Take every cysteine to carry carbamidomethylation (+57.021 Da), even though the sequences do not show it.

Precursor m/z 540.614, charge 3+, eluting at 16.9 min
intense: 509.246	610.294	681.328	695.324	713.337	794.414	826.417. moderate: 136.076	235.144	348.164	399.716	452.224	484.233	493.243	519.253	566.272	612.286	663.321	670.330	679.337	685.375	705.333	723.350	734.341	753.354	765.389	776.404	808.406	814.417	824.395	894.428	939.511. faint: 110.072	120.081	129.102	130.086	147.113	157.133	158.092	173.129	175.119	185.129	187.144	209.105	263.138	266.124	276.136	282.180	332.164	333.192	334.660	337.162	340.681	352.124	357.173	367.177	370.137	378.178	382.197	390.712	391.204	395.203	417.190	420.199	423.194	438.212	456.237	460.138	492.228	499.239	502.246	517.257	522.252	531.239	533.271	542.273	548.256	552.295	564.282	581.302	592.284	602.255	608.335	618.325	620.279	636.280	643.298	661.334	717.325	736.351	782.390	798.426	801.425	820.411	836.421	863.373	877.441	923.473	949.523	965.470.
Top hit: FQAHQTILATGGYGR
Assignment confidence: firm
Mods: none
Formula: C72H110N22O21
Calculated mass: 1618.8216 Da
Bonds covered: 11 of 14
Protein match: Succinate dehydrogenase [ubiquinone] flavoprotein subunit, mitochondrial (PPAR00522_LOCUS1263, A0A7S0UQ10)
Residues: 222-236
Observed mass: 1618.820 Da
Peaks accounted for: 175.119 -> y1 +R; 395.203 -> y3 +YG; 452.224 -> y4 +G; 509.246 -> y5 +G; 610.294 -> y6 +T; 681.328 -> y7 +A; 794.414 -> y8 +L; 276.136 -> b2 +FQ; 484.233 -> b4 +AH; 612.286 -> b5 +Q; 713.337 -> b6 +T; 357.173 -> b6²⁺; 826.417 -> b7 +I; 939.511 -> b8 +L; 723.350 -> b14²⁺; 158.092 -> y1-NH3; 378.178 -> y3-NH3; 492.228 -> y5-NH3; 592.284 -> y6-H2O; 663.321 -> y7-H2O; 332.164 -> y7-H2O²⁺; 776.404 -> y8-H2O; 695.324 -> b6-H2O; 348.164 -> b6-H2O²⁺; 808.406 -> b7-H2O; 456.237 -> a4; 798.426 -> a7; 157.133 -> int LA-CO; 185.129 -> int LA; 209.105 -> int AH; 266.124 -> int HQ; 337.162 -> int QAH; 438.212 -> int AHQT; 110.072 -> immonium H; 120.081 -> immonium F; 136.076 -> immonium Y

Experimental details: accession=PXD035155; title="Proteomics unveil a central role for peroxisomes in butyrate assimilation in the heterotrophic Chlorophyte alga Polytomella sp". Sample from Polytomella sp. SAG 198.80. Sample conditions: strain: SAG 198.80; material: cells; medium: HAP medium with acetate (1 gC/L); time: exponential growth phase. The proteins had been digested by trypsin. The data come from Q Exactive HF.